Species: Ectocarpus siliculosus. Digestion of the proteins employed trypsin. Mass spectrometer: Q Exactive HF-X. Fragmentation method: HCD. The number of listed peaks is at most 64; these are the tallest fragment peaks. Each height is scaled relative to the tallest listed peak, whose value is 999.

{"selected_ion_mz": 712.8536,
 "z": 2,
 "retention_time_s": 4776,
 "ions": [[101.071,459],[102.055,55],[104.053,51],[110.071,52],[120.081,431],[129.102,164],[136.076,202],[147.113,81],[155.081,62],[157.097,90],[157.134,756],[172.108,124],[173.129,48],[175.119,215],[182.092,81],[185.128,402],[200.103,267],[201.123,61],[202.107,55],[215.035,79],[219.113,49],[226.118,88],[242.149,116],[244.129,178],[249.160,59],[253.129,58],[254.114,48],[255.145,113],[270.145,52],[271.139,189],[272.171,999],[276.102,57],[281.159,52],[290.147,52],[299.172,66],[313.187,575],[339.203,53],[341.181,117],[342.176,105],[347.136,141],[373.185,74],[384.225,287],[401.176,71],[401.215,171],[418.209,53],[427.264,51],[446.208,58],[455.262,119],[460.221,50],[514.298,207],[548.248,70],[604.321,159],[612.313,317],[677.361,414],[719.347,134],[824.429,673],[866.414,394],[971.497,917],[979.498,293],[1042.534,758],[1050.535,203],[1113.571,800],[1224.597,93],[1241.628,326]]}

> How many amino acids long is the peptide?
Length: 13 residues.

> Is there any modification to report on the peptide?
No modifications to list.

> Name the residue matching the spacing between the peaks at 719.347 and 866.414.
Taking the difference yields 147.067, in agreement with phenylalanine (F), residue mass 147.068.

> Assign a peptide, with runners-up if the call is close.
VGSMAIFDSWGVR [confident, 99%]

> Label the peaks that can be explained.
F immonium: 120.081
y7: 866.414
y8: 979.498
y1: 175.119
y9: 1050.535
b3: 244.129
a2: 129.102
y5: 604.321
y6: 719.347
b2: 157.097
b3-18: 226.118
b5: 446.208
a5: 418.209
M immonium: 104.053

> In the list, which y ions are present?
y1, y5, y6, y7, y8 and y9.

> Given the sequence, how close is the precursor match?
The m/z should be 712.8532 in theory, so the error is +0.6 ppm.

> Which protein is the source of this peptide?
Large ribosomal subunit protein uL3m (Rpl3, D8LR42), residues 125 to 137.